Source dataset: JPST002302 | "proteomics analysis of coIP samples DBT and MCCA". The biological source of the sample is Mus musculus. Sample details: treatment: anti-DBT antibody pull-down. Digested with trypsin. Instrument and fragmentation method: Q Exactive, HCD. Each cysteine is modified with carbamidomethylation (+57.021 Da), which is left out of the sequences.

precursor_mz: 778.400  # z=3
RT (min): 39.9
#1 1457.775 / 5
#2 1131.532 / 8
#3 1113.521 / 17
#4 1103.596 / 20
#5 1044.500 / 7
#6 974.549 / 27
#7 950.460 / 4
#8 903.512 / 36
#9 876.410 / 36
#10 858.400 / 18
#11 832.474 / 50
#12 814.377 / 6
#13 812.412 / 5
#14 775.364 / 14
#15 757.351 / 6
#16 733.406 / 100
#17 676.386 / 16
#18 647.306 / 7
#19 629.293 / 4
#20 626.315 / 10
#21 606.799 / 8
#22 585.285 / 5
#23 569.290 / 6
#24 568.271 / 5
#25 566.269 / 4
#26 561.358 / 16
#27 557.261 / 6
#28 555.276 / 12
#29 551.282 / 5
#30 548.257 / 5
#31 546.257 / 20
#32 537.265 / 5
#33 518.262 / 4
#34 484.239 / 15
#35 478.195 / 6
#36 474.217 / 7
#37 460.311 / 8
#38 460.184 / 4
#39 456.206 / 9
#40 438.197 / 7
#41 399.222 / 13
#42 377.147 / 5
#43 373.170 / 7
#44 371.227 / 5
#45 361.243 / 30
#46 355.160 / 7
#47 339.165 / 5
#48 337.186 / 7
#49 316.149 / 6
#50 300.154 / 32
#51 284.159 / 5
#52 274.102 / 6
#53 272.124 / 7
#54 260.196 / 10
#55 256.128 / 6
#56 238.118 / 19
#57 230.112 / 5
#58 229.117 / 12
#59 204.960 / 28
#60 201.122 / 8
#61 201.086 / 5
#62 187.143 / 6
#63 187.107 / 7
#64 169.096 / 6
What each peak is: y2+ (260.196), y3+ (361.243), y4+ (460.311), y5+ (561.358), y11+ (1103.596), y15+ (1457.775), b3+ (300.154), b4+ (399.222), b5+ (546.257), b6+ (647.306), b7+ (775.364), b8+ (876.410), b10+ (1044.500), b11+ (1131.532), b6-H2O+ (629.293), b7-H2O+ (757.351), b8-CH4SO+ (812.412), b8-H2O+ (858.400), b11-H2O+ (1113.521), a4+ (371.227), a5+ (518.262), internal-PAS-H2O (238.118), internal-PAS (256.128), internal-VSE (316.149), internal-M[+15.9949]TQ (377.147), internal-M[+15.9949]TQT (478.195)
Candidate: ADIVM[+15.9949]TQTPASVSEP[+15.9949]VGGTVTIK, 45%; alternatively anything else, 55%